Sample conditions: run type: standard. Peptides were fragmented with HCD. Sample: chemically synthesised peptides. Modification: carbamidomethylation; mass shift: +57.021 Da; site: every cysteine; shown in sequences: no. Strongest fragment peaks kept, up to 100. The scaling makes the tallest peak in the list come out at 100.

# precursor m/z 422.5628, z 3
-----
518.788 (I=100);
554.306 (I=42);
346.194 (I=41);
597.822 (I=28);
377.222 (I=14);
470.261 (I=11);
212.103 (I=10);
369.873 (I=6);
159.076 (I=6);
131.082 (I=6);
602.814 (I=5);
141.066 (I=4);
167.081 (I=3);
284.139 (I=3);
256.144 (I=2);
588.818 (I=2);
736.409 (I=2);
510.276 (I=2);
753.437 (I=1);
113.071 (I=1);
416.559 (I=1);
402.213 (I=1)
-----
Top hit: ASAPWPERVPR (0.99)
Mods: none | Precursor error: -0.9 ppm | Explained intensity: 96% | Cleavages seen: 5 of 10 | Measured neutral mass: 1264.667 Da
Peak identities:
753.44,y6
377.22,y6^2
470.26,y7^2
518.79,y8^2
346.19,y8^3
554.31,y9^2
369.87,y9^3
597.82,y10^2
159.08,b2
736.41,y6-NH3
510.28,y8-NH3^2
588.82,y10-H2O^2
141.07,b2-H2O
212.10,b3-H2O
131.08,a2
416.56,precursor-H2O^3
256.14,internal PW-CO
284.14,internal PW